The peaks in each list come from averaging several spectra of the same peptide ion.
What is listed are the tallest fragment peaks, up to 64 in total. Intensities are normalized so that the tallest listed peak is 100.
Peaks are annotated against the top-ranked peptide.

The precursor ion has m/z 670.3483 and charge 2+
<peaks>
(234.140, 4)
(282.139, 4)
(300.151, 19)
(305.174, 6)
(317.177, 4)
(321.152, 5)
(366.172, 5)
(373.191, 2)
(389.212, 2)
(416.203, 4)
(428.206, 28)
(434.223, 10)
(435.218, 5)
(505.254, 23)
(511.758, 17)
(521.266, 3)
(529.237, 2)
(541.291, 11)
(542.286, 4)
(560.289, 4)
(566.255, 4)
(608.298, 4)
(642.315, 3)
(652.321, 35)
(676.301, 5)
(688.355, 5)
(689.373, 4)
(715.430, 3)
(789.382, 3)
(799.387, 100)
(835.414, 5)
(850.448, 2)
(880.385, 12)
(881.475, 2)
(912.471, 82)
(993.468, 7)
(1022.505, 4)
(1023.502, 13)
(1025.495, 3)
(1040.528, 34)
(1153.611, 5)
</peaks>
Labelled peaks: 234.140 -> y2, 282.139 -> b3-H2O, 300.151 -> b3, 305.174 -> y3, 366.172 -> FFA internal, 389.212 -> QIF internal, 416.203 -> y4-H2O, 428.206 -> b4, 434.223 -> y4, 435.218 -> y4 iso1, 505.254 -> y5, 511.758 -> y9-H2O^2, 541.291 -> b5, 542.286 -> b5 iso1, 652.321 -> y6, 688.355 -> b6, 799.387 -> y7, 835.414 -> b7, 912.471 -> y8, 1022.505 -> y9-H2O, 1023.502 -> y9-NH3, 1040.528 -> y9, 1153.611 -> y10
First choice: DALQIFFAEASK, probability 99%
Mods: none
Backbone bonds with an ion: 9 of 11
Residues whose order the peaks leave open: D1-A2, S11-K12

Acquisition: Species sampled: Zea mays. Fragmented using CID.